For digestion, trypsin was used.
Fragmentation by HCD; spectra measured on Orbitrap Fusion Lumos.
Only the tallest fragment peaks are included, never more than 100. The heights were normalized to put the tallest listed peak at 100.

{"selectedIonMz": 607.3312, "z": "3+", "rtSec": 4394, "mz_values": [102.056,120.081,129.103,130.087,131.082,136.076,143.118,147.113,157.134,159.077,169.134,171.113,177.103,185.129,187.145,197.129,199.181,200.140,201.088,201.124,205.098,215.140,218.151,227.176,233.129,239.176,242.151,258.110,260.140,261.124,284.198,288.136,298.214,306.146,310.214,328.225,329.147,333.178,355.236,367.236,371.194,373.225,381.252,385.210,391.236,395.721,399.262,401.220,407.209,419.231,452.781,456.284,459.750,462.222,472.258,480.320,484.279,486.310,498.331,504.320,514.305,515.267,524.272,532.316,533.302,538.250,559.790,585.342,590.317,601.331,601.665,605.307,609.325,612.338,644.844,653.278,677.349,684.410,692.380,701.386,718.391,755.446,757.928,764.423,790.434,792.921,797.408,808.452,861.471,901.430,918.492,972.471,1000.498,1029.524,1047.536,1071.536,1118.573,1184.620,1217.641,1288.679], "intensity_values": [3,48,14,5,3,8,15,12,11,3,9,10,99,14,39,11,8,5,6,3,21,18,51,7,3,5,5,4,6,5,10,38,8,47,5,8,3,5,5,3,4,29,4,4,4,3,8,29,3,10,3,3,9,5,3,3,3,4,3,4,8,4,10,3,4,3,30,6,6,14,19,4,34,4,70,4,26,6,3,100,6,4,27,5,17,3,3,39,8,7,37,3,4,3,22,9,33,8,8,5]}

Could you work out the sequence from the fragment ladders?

The precursor m/z of 607.3312 at charge 3+ translates to a neutral mass of 1818.972 Da.

The y series goes from the C-terminus, and its starting value is water plus a proton (19.018):
y1 147.113: +128.095 = K
y2 218.151: +71.038 = A
y3 333.178: +115.027 = D
y4 462.222: +129.044 = E
y5 590.317: +128.095 = K
y6 677.349: +87.032 = S
y7 790.434: +113.085 = L/I
y8 861.471: +71.037 = A
y9 918.492: +57.021 = G
y10 1047.536: +129.044 = E
y11 1118.573: +71.037 = A
y12 1217.641: +99.068 = V
y13 1288.679: +71.038 = A
Mass difference, last y ion to MH+: 531.30 = a gap (residues unknown)

b series, reading in from the N-terminus, initial value a proton (1.007):
b2 205.098: +204.091 = a gap that fits F + G (order open)
b3 306.146: +101.048 = T
b4 419.231: +113.085 = L/I
b5 532.316: +113.085 = L/I

These steps get as far as [gap 204.091]TLLAVAEGALSKEDAK, leaving the gaps open. Each L may be isoleucine.

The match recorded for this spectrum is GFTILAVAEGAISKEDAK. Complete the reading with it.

- GF: calculated 204.090, observed 204.091
Total: 1818.973 Da calculated, 1818.972 Da from the precursor.

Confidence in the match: 0.99
Assignments:
- y1, 147.113
- y2, 218.151
- y3, 333.178
- y4, 462.222
- y5, 590.317
- y6, 677.349
- y7, 790.434
- y7++, 395.721
- y8, 861.471
- y9, 918.492
- y9++, 459.750
- y10, 1047.536
- y10++, 524.272
- y11, 1118.573
- y11++, 559.790
- y12, 1217.641
- y12++, 609.325
- y13, 1288.679
- y13++, 644.844
- y14++, 701.386
- y15++, 757.928
- y16++, 808.452
- b2, 205.098
- b3, 306.146
- b4, 419.231
- b5, 532.316
- y1-H2O, 129.103
- y1-NH3, 130.087
- y2-H2O, 200.140
- y2-NH3, 201.124
- y10-H2O, 1029.524
- y10-H2O++, 515.267
- y14-H2O++, 692.380
- b3-H2O, 288.136
- b4-H2O, 401.220
- b5-H2O, 514.305
- b6-H2O, 585.342
- b7-H2O, 684.410
- b8-H2O, 755.446
- b16-H2O++, 792.921
- a2, 177.103
- a4, 391.236
- a5, 504.320
- p-H2O+++, 601.331
- internal AV-CO, 143.118
- internal LA-CO, 157.134
- internal AV, 171.113
- internal LA, 185.129
- internal TI-CO, 187.145
- internal TI-H2O, 197.129
- internal IL-CO, 199.181
- internal AE, 201.088
- internal TI, 215.140
- internal IL, 227.176
- internal AVA, 242.151
- internal AEG, 258.110
- internal LAV, 284.198
- internal ILA, 298.214
- internal TIL-H2O, 310.214
- internal TIL, 328.225
- internal AEGA, 329.147
- internal LAVA, 355.236
- internal AVAE, 371.194
- internal TILA, 399.262
- immonium E, 102.056
- immonium F, 120.081
- p-H2O+++ iso1, 601.665